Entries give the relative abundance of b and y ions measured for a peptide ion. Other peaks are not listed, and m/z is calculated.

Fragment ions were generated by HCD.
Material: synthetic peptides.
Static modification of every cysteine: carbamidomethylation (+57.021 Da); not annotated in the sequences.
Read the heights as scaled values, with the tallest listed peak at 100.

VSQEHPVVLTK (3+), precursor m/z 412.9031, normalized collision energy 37
656.43 100 <y6>
248.16 98 <y2>
147.11 89 <y1>
777.39 64 <b7>
678.32 57 <b6>
361.24 48 <y3>
460.31 33 <y4>
187.11 20 <b2>
793.49 13 <y7>
397.25 12 <y7 2+>
559.38 11 <y5>
339.66 8 <b6 2+>
328.72 7 <y6 2+>
569.32 6 <y10 2+>
922.54 6 <y8>
581.27 4 <b5>

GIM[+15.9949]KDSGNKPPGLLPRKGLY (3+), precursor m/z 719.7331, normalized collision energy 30
605.87 100 <y11 2+>
1113.68 26 <y10>
733.44 17 <y6>
856.48 16 <y16 2+>
1210.73 16 <y11>
557.34 13 <y10 2+>
947.46 13 <b9>
171.11 10 <b2>
318.15 10 <b3>
522.76 10 <b10 2+>
920.53 10 <y17 2+>
798.96 9 <y15 2+>
182.08 6 <y1>
561.27 6 <b5>
819.37 6 <b8>
846.52 5 <y7>
1016.63 5 <y9>
994.04 3 <y18 2+>
571.29 2 <b11 2+>
648.30 2 <b6>
669.92 2 <y12 2+>
712.88 2 <b14 2+>
959.60 2 <y8>
281.14 1 <b5 2+>
474.23 1 <b9 2+>
656.34 1 <b13 2+>

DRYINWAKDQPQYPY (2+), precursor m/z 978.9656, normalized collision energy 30
279.13 100 <y2>
839.90 98 <b13 2+>
919.44 52 <b7>
1162.56 52 <b9>
1290.62 48 <b10>
442.20 45 <y3>
848.40 33 <b6>
667.31 28 <y5>
662.33 27 <b5>
548.28 25 <b4>
758.37 23 <b12 2+>
1047.54 23 <b8>
1515.73 17 <b12>
1678.80 17 <b13>
921.45 15 <y14 2+>
645.81 13 <b10 2+>
694.34 10 <b11 2+>
888.43 10 <b14 2+>
272.14 7 <b2>
795.37 7 <y6>
1038.49 7 <y8>
435.20 5 <b3>
581.79 5 <b9 2+>
1109.53 5 <y9>
1409.65 5 <y11>
182.08 3 <y1>
705.33 3 <y11 2+>

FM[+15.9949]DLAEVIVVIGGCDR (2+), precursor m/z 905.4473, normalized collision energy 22
564.22 100 <y5>
988.52 78 <y9>
875.44 74 <y8>
776.37 69 <y7>
677.30 65 <y6>
822.37 51 <b7>
1133.59 47 <b10>
935.45 46 <b8>
1034.52 46 <b9>
1087.59 39 <y10>
1216.64 38 <y11>
1246.68 35 <b11>
1287.67 32 <y12>
507.20 27 <y4>
723.30 23 <b6>
523.22 21 <b4>
1515.78 19 <y14>
594.26 18 <b5>
295.11 12 <b2>
410.14 12 <b3>
450.18 4 <y3>
1400.76 3 <y13>
175.12 2 <y1>

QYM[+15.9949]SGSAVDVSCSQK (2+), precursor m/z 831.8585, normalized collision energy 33
823.36 100 <y7>
609.27 54 <y5>
1224.55 43 <y12>
708.33 36 <y6>
993.47 35 <y9>
922.43 31 <y8>
1137.52 28 <y11>
522.23 23 <y4>
362.20 21 <y3>
1080.50 20 <y10>
292.13 14 <b2>
439.16 8 <b3>
147.11 6 <y1>
1371.59 5 <y13>

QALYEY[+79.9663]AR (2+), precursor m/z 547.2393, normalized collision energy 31
781.29 100 <y5>
618.23 67 <y4>
894.38 57 <y6>
489.19 35 <y3>
391.15 21 <y5 2+>
200.10 16 <b2>
313.19 14 <b3>
965.41 13 <y7>
175.12 11 <y1>
246.16 5 <y2>
447.69 3 <y6 2+>

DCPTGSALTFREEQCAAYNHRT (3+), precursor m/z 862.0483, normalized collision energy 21
1155.04 100 <y20 2+>
276.06 39 <b2>
1055.99 17 <y18 2+>
891.90 11 <y14 2+>
948.44 11 <y15 2+>
983.96 11 <y16 2+>
1106.51 11 <y19 2+>
1027.48 6 <y17 2+>